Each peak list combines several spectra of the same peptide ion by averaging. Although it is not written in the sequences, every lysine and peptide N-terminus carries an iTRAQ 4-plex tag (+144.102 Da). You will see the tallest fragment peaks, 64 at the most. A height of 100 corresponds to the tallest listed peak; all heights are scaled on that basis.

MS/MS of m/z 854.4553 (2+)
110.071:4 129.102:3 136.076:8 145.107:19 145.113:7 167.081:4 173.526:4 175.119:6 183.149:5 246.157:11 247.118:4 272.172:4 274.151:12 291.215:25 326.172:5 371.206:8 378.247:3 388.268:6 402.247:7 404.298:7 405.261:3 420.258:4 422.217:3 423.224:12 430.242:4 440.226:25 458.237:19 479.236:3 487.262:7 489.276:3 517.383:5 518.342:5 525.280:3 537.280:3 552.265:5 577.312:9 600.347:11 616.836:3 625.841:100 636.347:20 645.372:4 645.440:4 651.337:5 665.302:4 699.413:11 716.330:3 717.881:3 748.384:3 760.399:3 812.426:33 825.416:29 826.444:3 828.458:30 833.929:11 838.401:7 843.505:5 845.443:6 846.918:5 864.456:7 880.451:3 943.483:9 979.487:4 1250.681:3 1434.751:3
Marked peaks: 145.107: cleaved tag | 175.119: y1 | 246.157: a1 | 272.172: y2 | 274.151: b1 | 326.172: PID internal | 371.206: b2 | 423.224: PPID internal | 430.242: a3 | 440.226: b3-H2O | 458.237: b3 | 487.262: y4 | 537.280: b4-H2O | 552.265: PPIDE internal | 577.312: y10++ | 600.347: y5 | 616.836: y11-H2O++ | 625.841: y11++ | 651.337: PPIDEV internal | 699.413: y6 | 717.881: y13++ | 828.458: y7 | 845.443: prec-H2O++ | 880.451: b7 | 943.483: y8 | 1250.681: y11 | 1434.751: y13
Candidate: EPSPPIDEVINTPR, almost certain
PTMs: only the fixed ones
Molecular formula: C72[13C]3H122N19[15N]O25
Share of listed intensity explained: 56%
Bond coverage: 11 of 13
Order not fixed by the main ion series: P5-I6, N11-T12

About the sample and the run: Source species: Plasmodium falciparum. Note that fragmentation was by HCD.